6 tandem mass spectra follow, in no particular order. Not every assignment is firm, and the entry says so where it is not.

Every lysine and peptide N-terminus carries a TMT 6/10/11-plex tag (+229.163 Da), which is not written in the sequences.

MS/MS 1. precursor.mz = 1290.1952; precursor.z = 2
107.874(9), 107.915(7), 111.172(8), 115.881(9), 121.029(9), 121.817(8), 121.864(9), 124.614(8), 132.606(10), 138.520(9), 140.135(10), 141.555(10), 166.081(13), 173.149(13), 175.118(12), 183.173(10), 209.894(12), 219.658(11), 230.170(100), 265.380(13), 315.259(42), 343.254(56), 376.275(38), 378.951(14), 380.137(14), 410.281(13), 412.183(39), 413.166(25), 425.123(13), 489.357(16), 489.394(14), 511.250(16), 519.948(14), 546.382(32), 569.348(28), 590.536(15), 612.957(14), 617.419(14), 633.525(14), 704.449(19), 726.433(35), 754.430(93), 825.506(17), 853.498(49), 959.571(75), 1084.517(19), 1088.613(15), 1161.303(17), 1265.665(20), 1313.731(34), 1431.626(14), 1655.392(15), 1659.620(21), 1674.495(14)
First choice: no reliable match
Observed mass: 2578.376 Da

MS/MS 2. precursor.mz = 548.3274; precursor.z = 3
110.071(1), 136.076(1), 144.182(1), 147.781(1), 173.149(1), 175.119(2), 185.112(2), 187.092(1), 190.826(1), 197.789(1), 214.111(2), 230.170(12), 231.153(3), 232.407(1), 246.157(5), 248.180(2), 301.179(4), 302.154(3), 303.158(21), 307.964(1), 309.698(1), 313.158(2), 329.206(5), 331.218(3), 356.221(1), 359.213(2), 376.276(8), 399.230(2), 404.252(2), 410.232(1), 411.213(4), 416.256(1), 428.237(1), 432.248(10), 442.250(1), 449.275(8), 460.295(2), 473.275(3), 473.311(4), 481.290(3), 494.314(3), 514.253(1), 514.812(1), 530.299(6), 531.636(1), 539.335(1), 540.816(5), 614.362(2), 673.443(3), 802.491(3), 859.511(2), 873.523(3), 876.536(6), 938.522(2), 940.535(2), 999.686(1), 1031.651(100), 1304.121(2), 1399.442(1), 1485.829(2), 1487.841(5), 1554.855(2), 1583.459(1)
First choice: not identified
Observed mass: 1641.960 Da

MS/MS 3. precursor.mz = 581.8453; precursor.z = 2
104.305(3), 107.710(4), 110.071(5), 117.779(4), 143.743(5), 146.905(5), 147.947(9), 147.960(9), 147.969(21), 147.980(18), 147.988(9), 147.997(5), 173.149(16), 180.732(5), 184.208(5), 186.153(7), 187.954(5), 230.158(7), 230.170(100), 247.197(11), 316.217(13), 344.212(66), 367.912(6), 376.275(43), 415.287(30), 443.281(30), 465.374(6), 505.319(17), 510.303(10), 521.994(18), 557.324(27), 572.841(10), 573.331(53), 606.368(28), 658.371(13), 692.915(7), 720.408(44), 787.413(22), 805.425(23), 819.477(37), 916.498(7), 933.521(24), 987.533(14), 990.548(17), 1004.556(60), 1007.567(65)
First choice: no confident match
Observed mass: 1161.676 Da

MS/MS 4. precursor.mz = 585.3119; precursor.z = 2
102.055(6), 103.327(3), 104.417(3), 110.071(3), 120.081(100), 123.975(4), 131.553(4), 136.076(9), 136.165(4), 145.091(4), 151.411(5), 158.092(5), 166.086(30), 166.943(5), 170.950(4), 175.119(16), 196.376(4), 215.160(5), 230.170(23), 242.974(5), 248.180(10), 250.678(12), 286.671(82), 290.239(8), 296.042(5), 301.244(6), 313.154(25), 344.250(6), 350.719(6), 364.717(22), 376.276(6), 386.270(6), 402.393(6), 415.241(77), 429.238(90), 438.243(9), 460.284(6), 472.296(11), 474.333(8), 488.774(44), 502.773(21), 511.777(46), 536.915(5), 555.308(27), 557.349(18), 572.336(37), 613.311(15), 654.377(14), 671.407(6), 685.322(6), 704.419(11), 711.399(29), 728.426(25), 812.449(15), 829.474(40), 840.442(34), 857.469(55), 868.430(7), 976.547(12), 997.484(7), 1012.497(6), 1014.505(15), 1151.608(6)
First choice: RADVGEFF
Probability correct: 0.85
Bonds covered: 6 of 7
Organism: Canis lupus
Observed mass: 1168.609 Da
Order not fixed by the main ion series: A2-D3
Explained peaks:
  166.086 y1
  313.154 y2
  386.270 b1
  572.336 b3
  671.407 b4
  728.426 b5
  364.717 b5²⁺
  857.469 b6
  429.238 b6²⁺
  502.773 b7²⁺
  555.308 b3-NH3
  654.377 b4-NH3
  711.399 b5-NH3
  840.442 b6-NH3
  829.474 a6
  102.055 Imm-E
  120.081 Imm-F
  230.170 cleaved tag

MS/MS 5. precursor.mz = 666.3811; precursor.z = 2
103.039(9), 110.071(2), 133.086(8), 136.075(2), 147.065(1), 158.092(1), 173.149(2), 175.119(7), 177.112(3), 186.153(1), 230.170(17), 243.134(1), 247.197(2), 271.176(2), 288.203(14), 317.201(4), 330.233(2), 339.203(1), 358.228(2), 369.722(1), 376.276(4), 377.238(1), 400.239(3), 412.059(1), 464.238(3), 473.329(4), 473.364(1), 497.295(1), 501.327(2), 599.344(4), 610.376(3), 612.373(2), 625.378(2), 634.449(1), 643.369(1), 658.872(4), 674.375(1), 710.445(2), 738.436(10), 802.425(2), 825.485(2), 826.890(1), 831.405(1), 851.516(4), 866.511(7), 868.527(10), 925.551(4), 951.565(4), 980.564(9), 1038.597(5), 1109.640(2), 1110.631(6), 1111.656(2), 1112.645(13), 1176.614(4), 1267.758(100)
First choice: SM[Oxidation]PLQLELR
Probability correct: 0.90
Bonds covered: 6 of 8
Observed mass: 1330.748 Da
Order not fixed by the main ion series: P3-L4, L6-E7
Explained peaks:
  175.119 y1
  288.203 y2
  868.527 y7
  317.201 b1
  464.238 b2
  674.375 b4
  802.425 b5
  158.092 y1-NH3
  271.176 y2-NH3
  377.238 y6-H2O²⁺
  951.565 y8-CH4SO
  400.239 b2-CH4SO
  497.295 b3-CH4SO
  610.376 b4-CH4SO
  738.436 b5-CH4SO
  851.516 b6-CH4SO
  980.564 b7-CH4SO
  230.170 cleaved tag

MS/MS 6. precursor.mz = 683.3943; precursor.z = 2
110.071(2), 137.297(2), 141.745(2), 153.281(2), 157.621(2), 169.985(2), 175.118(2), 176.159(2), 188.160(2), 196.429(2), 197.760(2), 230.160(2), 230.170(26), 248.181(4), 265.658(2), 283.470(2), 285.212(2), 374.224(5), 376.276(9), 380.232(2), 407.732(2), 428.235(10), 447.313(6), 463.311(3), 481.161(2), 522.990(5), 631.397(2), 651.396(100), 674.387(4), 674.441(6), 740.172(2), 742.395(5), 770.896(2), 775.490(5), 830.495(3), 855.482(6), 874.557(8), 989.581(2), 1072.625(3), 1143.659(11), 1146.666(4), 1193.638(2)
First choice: M[Oxidation]DVTNLAK
Probability correct: 0.90
Bonds covered: 6 of 7
Observed mass: 1364.774 Da
Order not fixed by the main ion series: N5-L6
Explained peaks:
  376.276 y1
  447.313 y2
  674.441 y4
  775.490 y5
  874.557 y6
  989.581 y7
  428.235 b2-CH4SO
  742.395 b5-CH4SO
  855.482 b6-CH4SO
  651.396 p-CH4SO²⁺
  674.387 p-H2O²⁺
  230.170 cleaved tag

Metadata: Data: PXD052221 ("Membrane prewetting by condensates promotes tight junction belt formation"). Sample origin: Canis lupus familiaris. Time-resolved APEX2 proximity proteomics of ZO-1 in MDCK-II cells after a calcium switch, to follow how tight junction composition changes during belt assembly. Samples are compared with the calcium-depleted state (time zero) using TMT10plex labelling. enzyme=trypsin. Spectrometer: Orbitrap Fusion Lumos.